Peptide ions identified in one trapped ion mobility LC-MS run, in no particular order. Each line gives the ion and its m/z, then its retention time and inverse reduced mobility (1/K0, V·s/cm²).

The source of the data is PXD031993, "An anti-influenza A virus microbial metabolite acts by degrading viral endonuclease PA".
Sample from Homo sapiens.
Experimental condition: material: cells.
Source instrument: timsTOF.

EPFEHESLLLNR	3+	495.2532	43.6	0.816
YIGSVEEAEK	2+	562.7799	18.4	0.871
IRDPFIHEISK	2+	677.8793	30.5	0.994
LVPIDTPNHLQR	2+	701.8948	31.5	1.019
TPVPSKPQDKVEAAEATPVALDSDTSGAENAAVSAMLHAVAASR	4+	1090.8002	76.7	1.146
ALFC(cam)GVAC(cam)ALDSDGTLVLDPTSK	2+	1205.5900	81.2	1.324
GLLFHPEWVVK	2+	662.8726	63.5	0.999
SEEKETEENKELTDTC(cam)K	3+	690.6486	8.0	0.910
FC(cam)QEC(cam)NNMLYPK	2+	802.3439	35.3	1.087
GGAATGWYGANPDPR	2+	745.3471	32.4	1.035
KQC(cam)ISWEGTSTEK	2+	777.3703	18.7	1.025
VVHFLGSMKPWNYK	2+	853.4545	47.3	1.146
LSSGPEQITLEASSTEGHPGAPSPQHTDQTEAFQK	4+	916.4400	39.5	1.027
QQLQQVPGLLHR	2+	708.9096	36.6	1.010
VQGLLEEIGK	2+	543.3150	41.8	0.895
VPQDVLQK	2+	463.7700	18.7	0.811
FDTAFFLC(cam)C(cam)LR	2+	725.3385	80.8	0.992
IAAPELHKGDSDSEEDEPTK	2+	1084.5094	16.0	1.209
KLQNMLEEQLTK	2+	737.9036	39.5	1.006
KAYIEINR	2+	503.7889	15.9	0.851
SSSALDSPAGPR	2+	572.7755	14.7	0.877
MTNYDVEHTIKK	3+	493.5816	16.4	0.771
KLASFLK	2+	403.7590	25.7	0.781
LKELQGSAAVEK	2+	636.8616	13.2	0.960
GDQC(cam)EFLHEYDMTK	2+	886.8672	40.9	1.135
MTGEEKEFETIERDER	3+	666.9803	29.8	0.917
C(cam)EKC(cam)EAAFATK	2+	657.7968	9.9	0.962
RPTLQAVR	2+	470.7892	10.9	0.843
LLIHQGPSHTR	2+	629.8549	8.9	0.981
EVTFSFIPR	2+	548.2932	64.8	0.871
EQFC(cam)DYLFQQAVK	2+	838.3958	66.4	1.076
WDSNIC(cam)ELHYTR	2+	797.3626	38.8	1.059
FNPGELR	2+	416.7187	26.0	0.784
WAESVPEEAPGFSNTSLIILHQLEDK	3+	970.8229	81.8	1.048
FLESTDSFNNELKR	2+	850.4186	39.0	1.141
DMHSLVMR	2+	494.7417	27.1	0.857
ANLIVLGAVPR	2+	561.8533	59.4	0.944
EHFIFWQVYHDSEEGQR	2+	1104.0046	56.6	1.225
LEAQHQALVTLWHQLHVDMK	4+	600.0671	64.8	0.852